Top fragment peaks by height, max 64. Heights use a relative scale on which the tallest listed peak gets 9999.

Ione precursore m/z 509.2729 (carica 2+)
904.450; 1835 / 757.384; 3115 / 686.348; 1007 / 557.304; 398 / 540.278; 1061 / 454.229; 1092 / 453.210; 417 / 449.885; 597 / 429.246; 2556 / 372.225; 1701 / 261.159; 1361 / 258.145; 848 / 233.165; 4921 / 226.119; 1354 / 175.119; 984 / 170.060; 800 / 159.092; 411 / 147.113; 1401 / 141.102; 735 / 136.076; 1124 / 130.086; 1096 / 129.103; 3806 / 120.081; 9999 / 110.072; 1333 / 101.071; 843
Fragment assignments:
m/z 101.071: Q immonium
m/z 120.081: F immonium
m/z 129.103: y1-18
m/z 130.086: y1-17
m/z 147.113: y1
m/z 226.119: internal PQ
m/z 233.165: a2
m/z 258.145: y2-17
m/z 261.159: b2
m/z 372.225: y3
m/z 429.246: y4
m/z 540.278: y5-17
m/z 557.304: y5
m/z 686.348: y6
m/z 757.384: y7
m/z 904.450: y8
Peptide matches:
1) IFAEQGPQK - 0.99
PTMs: none
Monoisotopic mass: 1016.5291 Da
Share of listed intensity explained: 83%
Bond coverage: 7 of 8
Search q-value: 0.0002
Protein match: Tenascin (TNC, A0A3Q2HD92)
Species: Equus caballus
Order not fixed by the main ion series: P7-Q8

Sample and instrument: Source organism: Equus caballus. Sample details: material: synovial fluid; extract: ProteoMiner depleted. Peptides were generated by digestion with trypsin. Run on Q Exactive.